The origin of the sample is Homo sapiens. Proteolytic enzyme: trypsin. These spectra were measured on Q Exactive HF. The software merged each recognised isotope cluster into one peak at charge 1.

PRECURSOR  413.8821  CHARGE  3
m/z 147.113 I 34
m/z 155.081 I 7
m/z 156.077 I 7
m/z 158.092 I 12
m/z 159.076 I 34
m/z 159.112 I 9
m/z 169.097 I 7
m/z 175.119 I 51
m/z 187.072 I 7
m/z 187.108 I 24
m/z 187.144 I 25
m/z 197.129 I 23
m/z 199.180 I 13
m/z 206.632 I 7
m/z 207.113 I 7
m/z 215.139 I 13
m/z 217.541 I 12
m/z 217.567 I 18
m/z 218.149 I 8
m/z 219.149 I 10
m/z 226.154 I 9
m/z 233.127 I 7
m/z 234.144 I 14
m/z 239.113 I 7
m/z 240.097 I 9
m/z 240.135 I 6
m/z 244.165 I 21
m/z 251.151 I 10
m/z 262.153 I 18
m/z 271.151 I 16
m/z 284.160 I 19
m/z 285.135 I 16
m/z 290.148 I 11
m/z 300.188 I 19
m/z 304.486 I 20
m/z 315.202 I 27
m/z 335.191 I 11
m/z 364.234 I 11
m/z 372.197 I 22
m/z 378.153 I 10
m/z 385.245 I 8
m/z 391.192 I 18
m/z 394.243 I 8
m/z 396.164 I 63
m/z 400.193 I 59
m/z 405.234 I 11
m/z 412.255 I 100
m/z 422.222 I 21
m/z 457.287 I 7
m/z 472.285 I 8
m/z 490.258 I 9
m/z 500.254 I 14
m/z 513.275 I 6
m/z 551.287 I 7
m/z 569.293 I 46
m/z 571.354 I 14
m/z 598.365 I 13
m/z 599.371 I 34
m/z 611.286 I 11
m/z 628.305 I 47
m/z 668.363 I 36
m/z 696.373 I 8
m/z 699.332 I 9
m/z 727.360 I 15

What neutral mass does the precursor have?
By the relation M = (m/z − 1.00728) × 3, M is 1238.624 Da.

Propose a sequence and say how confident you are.
RNEIDAEPPAK
Match probability: 0.99

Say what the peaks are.
147.113,y(1)
218.149,y(2)
315.202,y(3)
412.255,y(4)
206.632,y(4)^2
727.360,y(7)
271.151,b(2)
400.193,b(3)
513.275,b(4)
628.305,b(5)
699.332,b(6)
394.243,y(4)-H2O
372.197,a(3)